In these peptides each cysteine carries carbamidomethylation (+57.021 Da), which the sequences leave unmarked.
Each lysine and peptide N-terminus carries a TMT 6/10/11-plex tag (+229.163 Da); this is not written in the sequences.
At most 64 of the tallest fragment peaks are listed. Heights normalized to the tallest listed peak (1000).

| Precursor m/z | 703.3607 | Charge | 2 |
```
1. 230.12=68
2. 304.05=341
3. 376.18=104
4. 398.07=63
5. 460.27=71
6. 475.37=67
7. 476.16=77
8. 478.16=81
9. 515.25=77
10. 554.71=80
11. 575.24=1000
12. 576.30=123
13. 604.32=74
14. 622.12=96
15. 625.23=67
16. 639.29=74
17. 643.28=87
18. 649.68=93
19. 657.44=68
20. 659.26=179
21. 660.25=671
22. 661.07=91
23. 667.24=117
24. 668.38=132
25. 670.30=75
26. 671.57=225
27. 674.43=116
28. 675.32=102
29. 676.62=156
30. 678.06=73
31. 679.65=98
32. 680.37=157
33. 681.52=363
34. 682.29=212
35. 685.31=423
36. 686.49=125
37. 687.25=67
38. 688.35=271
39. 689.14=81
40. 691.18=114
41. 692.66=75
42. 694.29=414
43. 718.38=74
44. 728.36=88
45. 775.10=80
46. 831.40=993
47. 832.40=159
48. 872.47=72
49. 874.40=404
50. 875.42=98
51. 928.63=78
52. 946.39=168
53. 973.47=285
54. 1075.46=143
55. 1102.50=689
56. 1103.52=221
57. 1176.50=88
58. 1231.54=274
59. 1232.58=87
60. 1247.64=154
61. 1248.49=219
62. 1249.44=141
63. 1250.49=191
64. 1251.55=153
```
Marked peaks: b3 at 575.24 | y6 at 831.40 | b7 at 1102.50 | p-H2O++ at 694.29 | b5 at 874.40 | y2 at 304.05 | b6 at 973.47 | b8 at 1231.54 | b4 at 688.35 | b7 13C at 1103.52 | y7 at 946.39 | y6 13C at 832.40 | y8 at 1075.46 | b3 13C at 576.30 | b5 13C at 875.42 | b8 13C at 1232.58 | y4-NH3 at 515.25 | b4-H2O at 670.30 | y5 at 718.38 | b2 at 460.27
Candidate: TEDLWVEER 99%
Molecular formula: C59[13C]4H97N14[15N]O21
Backbone bonds with an ion: 8 of 8
Protein match: Ectonucleotide pyrophosphatase/phosphodiesterase family member 3 (Enpp3, Q6DYE8)
Residues: 822-830
Measured neutral mass: 1404.707 Da
Order not fixed by the main ion series: none

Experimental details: Material from Mus musculus was analysed. The digesting enzyme was trypsin. The instrument was Orbitrap Fusion Lumos, and the fragmentation method was CID. Low-resolution MS/MS; allow 0.5 m/z on fragment masses.